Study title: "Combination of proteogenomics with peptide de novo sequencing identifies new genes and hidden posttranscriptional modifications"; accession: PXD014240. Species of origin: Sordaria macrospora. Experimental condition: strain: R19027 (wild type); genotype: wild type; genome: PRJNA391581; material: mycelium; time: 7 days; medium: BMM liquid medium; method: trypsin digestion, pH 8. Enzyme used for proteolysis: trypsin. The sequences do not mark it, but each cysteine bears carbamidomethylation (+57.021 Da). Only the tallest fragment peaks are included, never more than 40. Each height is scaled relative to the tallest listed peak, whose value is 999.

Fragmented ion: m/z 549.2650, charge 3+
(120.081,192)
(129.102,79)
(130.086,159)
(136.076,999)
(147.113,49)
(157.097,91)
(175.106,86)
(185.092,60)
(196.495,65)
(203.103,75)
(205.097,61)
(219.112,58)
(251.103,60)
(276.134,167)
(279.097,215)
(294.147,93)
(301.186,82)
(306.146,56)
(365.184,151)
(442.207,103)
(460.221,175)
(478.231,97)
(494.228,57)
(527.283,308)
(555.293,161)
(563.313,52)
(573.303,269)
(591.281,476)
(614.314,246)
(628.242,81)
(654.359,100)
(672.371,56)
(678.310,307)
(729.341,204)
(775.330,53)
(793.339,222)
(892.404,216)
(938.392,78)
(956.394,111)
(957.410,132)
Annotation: y1 +K (147.113); y2 +M[Oxidation] (294.147); y3 +A (365.184); y4 +E (494.228); y5 +P (591.281); y6 +S (678.310); y7 +D (793.339); y8 +Y (956.394); b2 +TT (203.103); b5 +GFA (478.231); y1-H2O (129.102); y1-NH3 (130.086); y3-CH4SO (301.186); y5-CH4SO (527.283); y6-CH4SO (614.314); y7-CH4SO (729.341); y7-H2O (775.330); y8-CH4SO (892.404); y8-H2O (938.392); b2-H2O (185.092); b5-H2O (460.221); b6-H2O (573.303); b7-H2O (672.371); a2 (175.106); int. GF (205.097); int. FA (219.112); int. YD-CO (251.103); int. GFA (276.134); int. YD (279.097); int. TGF (306.146); imm F (120.081); imm Y (136.076)
Best candidate: TTGFALVYDSPEAM[Oxidation]K, 0.99
Mods: oxidation on M14
Formula: C73H112N16O25S
Precursor mass error: +1.6 ppm
Share of listed intensity explained: 88%
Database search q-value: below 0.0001
Protein: 40S ribosomal protein S24 (SMACR_06911, A0A8S8ZZP5)
Location: 72-86
Species: Sordaria macrospora
Observed mass: 1644.773 Da
Order not fixed by the main ion series: G3-A5, L6-V7